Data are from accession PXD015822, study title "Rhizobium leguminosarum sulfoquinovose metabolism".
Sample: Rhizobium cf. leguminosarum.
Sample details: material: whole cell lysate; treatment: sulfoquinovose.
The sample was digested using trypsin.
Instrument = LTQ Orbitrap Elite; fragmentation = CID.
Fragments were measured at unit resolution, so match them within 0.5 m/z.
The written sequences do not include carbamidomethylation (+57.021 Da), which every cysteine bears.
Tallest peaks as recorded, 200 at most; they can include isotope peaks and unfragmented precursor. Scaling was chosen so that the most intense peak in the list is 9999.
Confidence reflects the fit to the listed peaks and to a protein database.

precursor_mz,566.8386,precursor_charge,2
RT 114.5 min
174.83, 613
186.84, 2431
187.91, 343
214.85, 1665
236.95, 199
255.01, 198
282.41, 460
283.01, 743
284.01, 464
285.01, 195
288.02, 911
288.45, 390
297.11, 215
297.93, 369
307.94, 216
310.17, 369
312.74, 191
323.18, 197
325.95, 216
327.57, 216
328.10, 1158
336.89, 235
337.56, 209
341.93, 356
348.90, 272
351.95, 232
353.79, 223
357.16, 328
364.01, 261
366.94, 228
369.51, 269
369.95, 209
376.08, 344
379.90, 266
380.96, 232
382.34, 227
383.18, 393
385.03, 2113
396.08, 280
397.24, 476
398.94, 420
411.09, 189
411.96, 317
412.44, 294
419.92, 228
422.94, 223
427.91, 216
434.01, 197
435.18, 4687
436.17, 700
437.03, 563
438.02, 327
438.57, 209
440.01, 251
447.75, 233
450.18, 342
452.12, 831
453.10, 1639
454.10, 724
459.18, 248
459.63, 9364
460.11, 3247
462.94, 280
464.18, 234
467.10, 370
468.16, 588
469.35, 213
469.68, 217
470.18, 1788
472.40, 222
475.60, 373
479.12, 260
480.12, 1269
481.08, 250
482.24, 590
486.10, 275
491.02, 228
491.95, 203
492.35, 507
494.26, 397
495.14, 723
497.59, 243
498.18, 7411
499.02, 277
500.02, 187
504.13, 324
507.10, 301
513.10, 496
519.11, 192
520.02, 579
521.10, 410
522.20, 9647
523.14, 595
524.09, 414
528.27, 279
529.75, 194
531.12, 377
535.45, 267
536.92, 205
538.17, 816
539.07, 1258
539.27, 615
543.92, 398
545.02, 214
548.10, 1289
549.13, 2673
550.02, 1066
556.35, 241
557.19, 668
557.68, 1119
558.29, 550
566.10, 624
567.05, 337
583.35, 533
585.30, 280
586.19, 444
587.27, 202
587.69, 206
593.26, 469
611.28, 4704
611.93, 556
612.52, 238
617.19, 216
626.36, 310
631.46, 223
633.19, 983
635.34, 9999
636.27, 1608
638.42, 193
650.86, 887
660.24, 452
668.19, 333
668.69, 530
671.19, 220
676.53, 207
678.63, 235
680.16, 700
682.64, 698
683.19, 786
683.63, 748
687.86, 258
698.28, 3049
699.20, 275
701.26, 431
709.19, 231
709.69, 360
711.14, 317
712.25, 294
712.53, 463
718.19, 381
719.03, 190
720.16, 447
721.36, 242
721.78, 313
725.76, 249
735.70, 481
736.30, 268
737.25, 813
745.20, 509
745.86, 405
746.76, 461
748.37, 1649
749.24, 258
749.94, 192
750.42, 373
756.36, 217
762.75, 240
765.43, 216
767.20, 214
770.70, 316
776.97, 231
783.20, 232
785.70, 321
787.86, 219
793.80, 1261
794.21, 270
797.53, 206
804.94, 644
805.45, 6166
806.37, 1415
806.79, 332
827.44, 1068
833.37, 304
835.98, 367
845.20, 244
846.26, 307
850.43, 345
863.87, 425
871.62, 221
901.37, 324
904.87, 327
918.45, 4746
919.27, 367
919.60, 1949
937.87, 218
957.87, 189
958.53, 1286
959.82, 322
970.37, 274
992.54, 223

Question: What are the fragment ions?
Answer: 288.02 y2, 435.18 y3, 522.20 y4, 635.34 y5, 748.37 y6, 805.45 y7, 918.45 y8, 459.63 y8++, 328.10 b3, 385.03 b4, 498.18 b5, 611.28 b6, 698.28 b7, 958.53 b9, 480.12 b5-H2O, 593.26 b6-H2O, 827.44 b8-H2O, 357.16 a4, 470.18 a5, 557.68 prec-H2O++, 436.17 y3 M+1, 481.08 b5-H2O M+1, 499.02 b5 M+1, 523.14 y4 M+1, 636.27 y5 M+1, 699.20 b7 M+1, 749.24 y6 M+1, 806.37 y7 M+1, 919.27 y8 M+1

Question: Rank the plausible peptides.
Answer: DVLGLISFLR
Confidence in the match: 0.99

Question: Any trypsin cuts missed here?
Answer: No missed sites.

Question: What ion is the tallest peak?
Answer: The ion at m/z 635.34 is y5, corresponding to the last 5 residues (ISFLR), charge 1+.

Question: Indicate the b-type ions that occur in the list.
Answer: b3, b4, b5, b6, b7 and b9.